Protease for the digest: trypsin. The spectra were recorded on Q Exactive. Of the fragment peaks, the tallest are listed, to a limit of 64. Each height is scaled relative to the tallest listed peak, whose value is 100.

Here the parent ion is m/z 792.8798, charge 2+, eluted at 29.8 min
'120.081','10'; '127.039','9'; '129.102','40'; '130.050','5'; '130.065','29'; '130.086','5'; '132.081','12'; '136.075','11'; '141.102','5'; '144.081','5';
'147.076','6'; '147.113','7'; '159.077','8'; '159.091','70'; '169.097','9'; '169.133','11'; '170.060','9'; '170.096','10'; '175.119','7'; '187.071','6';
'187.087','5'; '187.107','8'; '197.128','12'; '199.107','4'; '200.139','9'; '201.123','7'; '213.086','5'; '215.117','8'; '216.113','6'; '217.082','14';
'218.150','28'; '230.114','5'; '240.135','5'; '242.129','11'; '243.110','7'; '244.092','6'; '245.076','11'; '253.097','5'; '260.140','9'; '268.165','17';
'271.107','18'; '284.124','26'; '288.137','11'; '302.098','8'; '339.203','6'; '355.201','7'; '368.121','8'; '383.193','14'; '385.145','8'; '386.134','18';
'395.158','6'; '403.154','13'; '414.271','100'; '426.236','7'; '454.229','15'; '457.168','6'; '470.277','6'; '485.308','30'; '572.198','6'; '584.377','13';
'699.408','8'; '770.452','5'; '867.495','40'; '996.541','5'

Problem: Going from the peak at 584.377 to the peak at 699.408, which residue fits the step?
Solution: It works out to 115.031, which fits aspartate (D) (residue mass 115.027).

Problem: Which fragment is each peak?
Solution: 147.113 y1 +K | 218.150 y2 +A | 414.271 y4 +PV | 485.308 y5 +A | 584.377 y6 +V | 699.408 y7 +D | 867.495 y9 +PA | 996.541 y10 +E | 288.137 b2 +WT | 129.102 y1-H2O | 130.086 y1-NH3 | 200.139 y2-H2O | 201.123 y2-NH3 | 260.140 a2 | 141.102 PA-CO internal | 159.077 DA-CO internal | 169.097 PA internal | 169.133 PV-CO internal | 187.071 DA internal | 197.128 PV internal | 217.082 TD internal | 245.076 DE internal | 268.165 VAP internal | 284.124 PAD internal | 302.098 DAD internal | 339.203 APVA internal | 383.193 PADV internal | 454.229 PADVA internal | 159.091 immonium W

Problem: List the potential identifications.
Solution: WTDADEPADVAPVAK (confidence 99%)

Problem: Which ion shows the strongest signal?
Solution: At m/z 414.271: y4, corresponding to the last 4 residues (PVAK), charge 1+.

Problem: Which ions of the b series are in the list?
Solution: b2.

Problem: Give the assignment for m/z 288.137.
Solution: Ion b2 is the peak at m/z 288.137: the first 2 residues (WT), charge 1+.